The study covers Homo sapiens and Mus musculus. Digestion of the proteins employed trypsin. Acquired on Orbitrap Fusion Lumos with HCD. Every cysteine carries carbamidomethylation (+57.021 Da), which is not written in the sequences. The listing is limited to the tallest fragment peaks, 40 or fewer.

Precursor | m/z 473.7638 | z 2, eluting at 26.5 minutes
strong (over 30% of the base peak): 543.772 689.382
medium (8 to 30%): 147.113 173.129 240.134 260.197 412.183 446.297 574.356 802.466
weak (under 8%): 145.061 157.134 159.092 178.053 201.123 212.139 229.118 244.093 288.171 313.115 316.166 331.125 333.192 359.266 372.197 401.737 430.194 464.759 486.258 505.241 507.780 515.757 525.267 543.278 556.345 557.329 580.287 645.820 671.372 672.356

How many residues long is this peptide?
A total of 9 residues.

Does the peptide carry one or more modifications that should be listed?
Modifications to report: none.

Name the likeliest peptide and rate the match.
GSIDQSVLK
Probability correct: 99%

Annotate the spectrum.
145.061,b2
147.113,y1
173.129,internal SI-CO
201.123,internal SI
229.118,internal ID
240.134,b3-H2O
244.093,internal DQ
260.197,y2
313.115,internal DQS-H2O
331.125,internal DQS
359.266,y3
401.737,y7++
430.194,internal DQSV
446.297,y4
464.759,precursor-H2O++
556.345,y5-H2O
557.329,y5-NH3
574.356,y5
671.372,y6-H2O
672.356,y6-NH3
689.382,y6
802.466,y7

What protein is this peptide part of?
Nipped-B-like protein (NIPBL, Q6KC79, Homo sapiens), residues 1041 to 1049 (not unique: other genes encoding it, 1).

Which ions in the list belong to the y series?
y1, y2, y3, y4, y5, y6 and y7.